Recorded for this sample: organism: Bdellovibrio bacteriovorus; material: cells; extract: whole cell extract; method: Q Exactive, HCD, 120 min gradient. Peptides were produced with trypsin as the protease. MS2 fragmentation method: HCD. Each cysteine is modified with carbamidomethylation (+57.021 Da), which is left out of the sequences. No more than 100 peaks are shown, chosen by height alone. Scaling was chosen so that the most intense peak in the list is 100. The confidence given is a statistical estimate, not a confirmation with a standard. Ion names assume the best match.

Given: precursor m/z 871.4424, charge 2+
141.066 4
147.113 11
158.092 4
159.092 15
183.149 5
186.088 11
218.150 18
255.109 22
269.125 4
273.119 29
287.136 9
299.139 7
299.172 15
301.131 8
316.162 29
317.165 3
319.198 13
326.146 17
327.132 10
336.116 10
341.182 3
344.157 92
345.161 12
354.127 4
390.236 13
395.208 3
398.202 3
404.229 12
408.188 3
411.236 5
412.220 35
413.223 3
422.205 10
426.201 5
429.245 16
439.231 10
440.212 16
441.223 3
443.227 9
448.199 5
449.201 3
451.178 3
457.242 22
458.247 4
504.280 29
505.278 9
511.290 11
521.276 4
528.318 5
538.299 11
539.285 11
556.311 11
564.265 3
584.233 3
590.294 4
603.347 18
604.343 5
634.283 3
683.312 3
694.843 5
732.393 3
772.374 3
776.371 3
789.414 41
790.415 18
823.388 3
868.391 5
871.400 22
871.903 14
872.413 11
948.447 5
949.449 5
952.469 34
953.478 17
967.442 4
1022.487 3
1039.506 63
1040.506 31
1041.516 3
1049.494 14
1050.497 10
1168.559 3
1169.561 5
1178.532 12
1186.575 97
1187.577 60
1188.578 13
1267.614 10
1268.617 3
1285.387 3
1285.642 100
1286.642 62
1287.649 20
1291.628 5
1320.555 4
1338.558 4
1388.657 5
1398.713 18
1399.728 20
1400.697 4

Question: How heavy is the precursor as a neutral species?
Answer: That works out to 1740.870 Da: (m/z − 1.00728) × 2.

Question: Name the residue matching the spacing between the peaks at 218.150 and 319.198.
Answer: With a residue mass of 101.048, threonine (T) matches the gap of 101.048.

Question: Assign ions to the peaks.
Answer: 147.11: y1 +K | 218.15: y2 +A | 319.20: y3 +T | 390.24: y4 +A | 504.28: y5 +N | 603.35: y6 +V | 732.39: y7 +E | 789.41: y8 +G | 395.21: y8²⁺ | 952.47: y9 +Y | 1039.51: y10 +S | 1186.58: y11 +F | 1285.64: y12 +V | 1398.71: y13 +I | 273.12: b3 +GTN | 344.16: b4 +A | 457.24: b5 +I | 556.31: b6 +V | 1022.49: y10-NH3 | 1168.56: y11-H2O | 1169.56: y11-NH3 | 141.07: b2-H2O | 255.11: b3-H2O | 326.15: b4-H2O | 327.13: b4-NH3 | 439.23: b5-H2O | 440.21: b5-NH3 | 538.30: b6-H2O | 539.29: b6-NH3 | 316.16: a4 | 429.25: a5 | 528.32: a6 | 158.09: int. NA-CO | 186.09: int. NA | 269.13: int. TNA-H2O | 287.14: int. TNA | 299.17: int. NAI | 449.20: int. YGEV | 317.17: a4 M+1 | 345.16: b4 M+1 | 458.25: b5 M+1 | 505.28: y5 M+1 | 790.42: y8 M+1 | 953.48: y9 M+1 | 1040.51: y10 M+1 | 1041.52: y10 M+2 | 1187.58: y11 M+1 | 1188.58: y11 M+2 | 1286.64: y12 M+1 | 1287.65: y12 M+2 | 1399.73: y13 M+1

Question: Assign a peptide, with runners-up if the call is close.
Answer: GTNAIVFSYGEVNATAK
Probability: 0.99

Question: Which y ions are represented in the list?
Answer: y1, y2, y3, y4, y5, y6, y7, y8, y9, y10, y11, y12 and y13.

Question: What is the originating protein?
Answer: Large ribosomal subunit protein uL10 (rplJ, Q6MJ05, Bdellovibrio bacteriovorus), residues 85 to 101.

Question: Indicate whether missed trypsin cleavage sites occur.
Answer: No site was missed.